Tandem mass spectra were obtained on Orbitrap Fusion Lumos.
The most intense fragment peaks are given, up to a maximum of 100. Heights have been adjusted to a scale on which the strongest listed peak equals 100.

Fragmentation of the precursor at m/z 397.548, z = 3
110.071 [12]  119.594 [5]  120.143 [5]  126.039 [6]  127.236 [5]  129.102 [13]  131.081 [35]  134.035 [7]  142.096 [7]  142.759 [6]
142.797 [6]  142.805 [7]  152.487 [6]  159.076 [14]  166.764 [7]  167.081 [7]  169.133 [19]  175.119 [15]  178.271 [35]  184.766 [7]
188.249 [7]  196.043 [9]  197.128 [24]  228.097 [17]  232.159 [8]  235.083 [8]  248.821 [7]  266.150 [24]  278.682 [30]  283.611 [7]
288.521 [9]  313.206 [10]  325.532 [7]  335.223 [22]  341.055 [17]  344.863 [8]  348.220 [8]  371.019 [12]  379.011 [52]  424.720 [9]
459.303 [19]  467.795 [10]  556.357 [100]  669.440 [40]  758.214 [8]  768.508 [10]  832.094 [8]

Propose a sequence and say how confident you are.
SAS(ph)PVLPGVKR
Estimated probability: 0.98
Also possible: none found

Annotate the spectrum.
y1 175.119, y4 459.303, y5 556.357, y5^2+ 278.682, y6 669.440, y6^2+ 335.223, y7 768.508, y9^3+ 344.863, b2 159.076, y9-98^2+ 467.795, b3-98 228.097, a2 131.081, int. PV-28 169.133, int. PV 197.128